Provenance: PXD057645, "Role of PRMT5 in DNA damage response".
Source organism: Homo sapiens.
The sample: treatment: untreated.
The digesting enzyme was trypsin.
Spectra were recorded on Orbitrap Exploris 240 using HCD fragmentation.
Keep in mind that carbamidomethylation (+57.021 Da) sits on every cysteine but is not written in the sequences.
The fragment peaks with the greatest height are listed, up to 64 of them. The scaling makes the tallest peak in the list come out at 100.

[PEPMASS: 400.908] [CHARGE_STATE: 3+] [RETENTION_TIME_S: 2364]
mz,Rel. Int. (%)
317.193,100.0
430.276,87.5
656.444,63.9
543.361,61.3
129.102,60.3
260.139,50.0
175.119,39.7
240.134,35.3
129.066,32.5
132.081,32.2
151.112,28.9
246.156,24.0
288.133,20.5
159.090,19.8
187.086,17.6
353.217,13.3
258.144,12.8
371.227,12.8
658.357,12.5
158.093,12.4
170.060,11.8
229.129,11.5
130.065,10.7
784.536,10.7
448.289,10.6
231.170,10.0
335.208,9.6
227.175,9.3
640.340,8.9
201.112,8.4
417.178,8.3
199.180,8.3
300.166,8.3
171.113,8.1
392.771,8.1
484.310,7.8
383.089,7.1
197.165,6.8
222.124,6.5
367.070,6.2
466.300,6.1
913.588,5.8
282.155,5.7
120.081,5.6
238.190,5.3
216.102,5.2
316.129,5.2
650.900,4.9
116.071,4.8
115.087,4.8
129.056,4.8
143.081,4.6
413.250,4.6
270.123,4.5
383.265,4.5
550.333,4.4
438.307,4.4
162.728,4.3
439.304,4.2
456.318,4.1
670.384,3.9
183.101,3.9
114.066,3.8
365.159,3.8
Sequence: TWEKLLLAAR - 0.99
Mods: none
Formula: C56H93N15O14
Bonds covered: 9 of 9
Residues the ladder does not order: none
Peak labels: int AA-CO 115.087 | int AA 143.081 | y1-NH3 158.093 | immonium W 159.090 | y1 175.119 | int LL-CO 199.180 | int LL 227.175 | y2-NH3 229.129 | int EK-H2O 240.134 | y2 246.156 | int EK 258.144 | a2 260.139 | b2-H2O 270.123 | b2 288.133 | y3-NH3 300.166 | int WE 316.129 | y3 317.193 | int EKL-H2O 353.217 | int EKL 371.227 | y7^2+ 392.771 | y4-NH3 413.250 | b3 417.178 | y4 430.276 | y8-H2O^2+ 448.289 | int EKLL 484.310 | y5 543.361 | y9^2+ 550.333 | b5-H2O 640.340 | y6 656.444 | b5 658.357 | y7 784.536 | y8 913.588